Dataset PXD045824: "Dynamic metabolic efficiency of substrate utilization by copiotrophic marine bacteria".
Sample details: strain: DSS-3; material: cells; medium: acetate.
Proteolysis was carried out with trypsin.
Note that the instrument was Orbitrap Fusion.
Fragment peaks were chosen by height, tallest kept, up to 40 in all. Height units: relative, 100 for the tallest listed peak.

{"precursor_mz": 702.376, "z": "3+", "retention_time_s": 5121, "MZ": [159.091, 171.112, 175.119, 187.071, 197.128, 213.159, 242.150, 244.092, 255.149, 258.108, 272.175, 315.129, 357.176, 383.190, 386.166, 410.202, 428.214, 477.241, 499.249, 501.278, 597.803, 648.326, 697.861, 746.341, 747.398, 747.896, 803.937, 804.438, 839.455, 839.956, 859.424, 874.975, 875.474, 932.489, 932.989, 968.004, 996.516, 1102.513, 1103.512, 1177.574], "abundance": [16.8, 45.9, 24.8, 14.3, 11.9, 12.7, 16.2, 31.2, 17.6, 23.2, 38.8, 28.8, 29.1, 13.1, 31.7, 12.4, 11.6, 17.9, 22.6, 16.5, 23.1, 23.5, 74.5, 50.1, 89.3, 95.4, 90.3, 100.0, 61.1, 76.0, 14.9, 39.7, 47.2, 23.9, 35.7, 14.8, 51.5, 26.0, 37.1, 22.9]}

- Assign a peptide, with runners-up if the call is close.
  #1 IGADAALVVTPYYNRPTQR | 99%

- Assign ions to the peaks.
  b2 171.112, y1 175.119, int AD 187.071, int LV 213.159, b3 242.150, int GAD 244.092, int ADA 258.108, int GADA 315.129, b4 357.176, b5-H2O 410.202, b5 428.214, b6 499.249, y4 501.278, y9++ 597.803, y10++ 648.326, y11++ 697.861, y12++ 747.398, y12++ M+1 747.896, y13++ 803.937, y13++ M+1 804.438, y14++ 839.455, y14++ M+1 839.956, y15++ 874.975, y15++ M+1 875.474, y16++ 932.489, y16++ M+1 932.989, y17++ 968.004, y18++ 996.516, y9-NH3 1177.574

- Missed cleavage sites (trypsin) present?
  No, none.